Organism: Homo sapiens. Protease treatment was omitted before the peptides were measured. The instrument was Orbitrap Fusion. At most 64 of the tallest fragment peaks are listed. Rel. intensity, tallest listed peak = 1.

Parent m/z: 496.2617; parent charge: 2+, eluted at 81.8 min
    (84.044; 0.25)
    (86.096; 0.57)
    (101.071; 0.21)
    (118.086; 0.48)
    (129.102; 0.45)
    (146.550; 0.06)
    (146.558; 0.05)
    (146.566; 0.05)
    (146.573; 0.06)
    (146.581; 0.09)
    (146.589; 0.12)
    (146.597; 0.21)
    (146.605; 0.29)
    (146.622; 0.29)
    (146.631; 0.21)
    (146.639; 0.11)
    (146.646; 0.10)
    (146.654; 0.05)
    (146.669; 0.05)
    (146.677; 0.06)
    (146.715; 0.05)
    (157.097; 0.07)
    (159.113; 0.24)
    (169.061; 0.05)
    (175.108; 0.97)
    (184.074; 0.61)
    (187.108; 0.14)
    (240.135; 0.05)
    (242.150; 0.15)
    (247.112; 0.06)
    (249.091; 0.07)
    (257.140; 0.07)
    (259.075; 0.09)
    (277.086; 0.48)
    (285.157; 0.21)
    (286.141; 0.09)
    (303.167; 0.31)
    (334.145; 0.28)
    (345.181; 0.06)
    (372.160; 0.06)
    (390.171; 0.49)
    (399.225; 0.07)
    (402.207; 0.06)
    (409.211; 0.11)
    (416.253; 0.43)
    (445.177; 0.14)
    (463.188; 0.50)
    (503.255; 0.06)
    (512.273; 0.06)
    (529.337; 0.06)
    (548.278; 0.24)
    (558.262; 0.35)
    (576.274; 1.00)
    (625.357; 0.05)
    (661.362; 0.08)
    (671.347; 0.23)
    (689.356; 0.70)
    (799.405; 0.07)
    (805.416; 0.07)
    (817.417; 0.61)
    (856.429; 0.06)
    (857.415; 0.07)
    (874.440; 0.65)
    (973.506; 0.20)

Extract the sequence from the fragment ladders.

From precursor m/z 496.2617 and charge 2+, the neutral mass comes to 990.509 Da.

The y series goes from the C-terminus, and its starting value is water plus a proton (19.018):
y1 118.086: +99.068 = V
y2 175.108: +57.022 = G
y3 303.167: +128.059 = Q
y4 416.253: +113.086 = L/I
y5 529.337: +113.084 = L/I
y7 805.416: +276.079 = maybe E + M(+15.99); order not shown
From the last y ion to the intact peptide (MH+): 186.10 = maybe S + V; order not shown

b ladder from the N-terminus, baseline proton = 1.007:
b2 187.108: +186.101 = maybe S + V; order not shown
b3 334.145: +147.037 = M(+15.99)
b4 463.188: +129.043 = E
b5 576.274: +113.086 = L/I
b6 689.356: +113.082 = L/I
b7 817.417: +128.061 = Q
b8 874.440: +57.023 = G
Taking water and the last b ion from MH+ leaves 99.07 = V

From these steps alone: [186.101 Da]M(+15.99)ELLQGV. L = Leu or Ile.

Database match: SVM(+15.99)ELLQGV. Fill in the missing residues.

186.101: SV, 186.100 by calculation
Whole peptide: calculated 990.506 Da, measured 990.509.

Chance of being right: 99%
Assigned peaks: 576.274: b(5), 175.108: y(2), 689.356: b(6), 874.440: b(8), 817.417: b(7), 86.096: Imm-L/I, 463.188: b(4), 390.171: internal M(+15.99)EL, 277.086: internal M(+15.99)E, 118.086: y(1), 416.253: y(4), 558.262: b(5)-H2O, 303.167: y(3), 334.145: b(3), 84.044: Imm-E-H2O, 548.278: a(5), 159.113: a(2), 671.347: b(6)-H2O, 101.071: Imm-Q, 285.157: y(3)-H2O, 242.150: internal LQ, 187.108: b(2), 445.177: b(4)-H2O, 286.141: y(3)-NH3, 259.075: internal M(+15.99)E-H2O, 661.362: a(6), 805.416: y(7), 157.097: y(2)-H2O, 249.091: internal M(+15.99)E-CO, 799.405: b(7)-H2O, 857.415: b(8)-NH3, 399.225: y(4)-NH3, 529.337: y(5), 503.255: internal M(+15.99)ELL, 512.273: b(5)-CH4SO, 372.160: internal M(+15.99)EL-H2O, 247.112: internal VM(+15.99), 856.429: b(8)-H2O, 625.357: b(6)-CH4SO